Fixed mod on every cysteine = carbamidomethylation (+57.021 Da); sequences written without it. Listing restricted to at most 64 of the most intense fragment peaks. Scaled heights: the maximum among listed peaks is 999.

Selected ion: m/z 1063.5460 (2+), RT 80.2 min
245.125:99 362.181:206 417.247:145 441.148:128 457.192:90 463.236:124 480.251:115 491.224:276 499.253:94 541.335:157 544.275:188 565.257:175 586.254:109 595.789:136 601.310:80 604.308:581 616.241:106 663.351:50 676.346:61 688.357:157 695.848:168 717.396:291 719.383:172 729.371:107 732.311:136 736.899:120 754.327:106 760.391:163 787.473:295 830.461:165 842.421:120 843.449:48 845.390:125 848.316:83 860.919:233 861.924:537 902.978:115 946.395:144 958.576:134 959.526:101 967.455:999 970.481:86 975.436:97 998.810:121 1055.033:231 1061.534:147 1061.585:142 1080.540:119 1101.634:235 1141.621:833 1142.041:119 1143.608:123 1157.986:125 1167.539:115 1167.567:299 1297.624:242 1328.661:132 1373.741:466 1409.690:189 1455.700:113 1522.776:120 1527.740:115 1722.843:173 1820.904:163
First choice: (-17.03)-QHLEILLESIPTMFQESK
P(correct): 0.90
Competing matches: nothing close
Mods: cyclisation to pyroglutamate on the N-terminus
Elemental formula: C96H152N22O30S
Monoisotopic mass: 2125.0765 Da
Intensity explained: 36%
Bonds covered: 7 of 17
Identified fragments: y8 at 967.455 | b10-H2O at 1141.621 | b5 at 604.308 | y10 at 1167.567 | b6 at 717.396 | b4 at 491.224 | prec-NH3^2 at 1055.033 | b3 at 362.181 | y12 at 1409.690 | y13 at 1522.776 | y9 at 1080.540 | b8 at 959.526

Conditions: Organism of origin: Arabidopsis thaliana. Experimental condition: extract: IgG bead affinity purification, in-gel tryptic digest. Digestion: trypsin. The experiment used maXis as its mass spectrometer.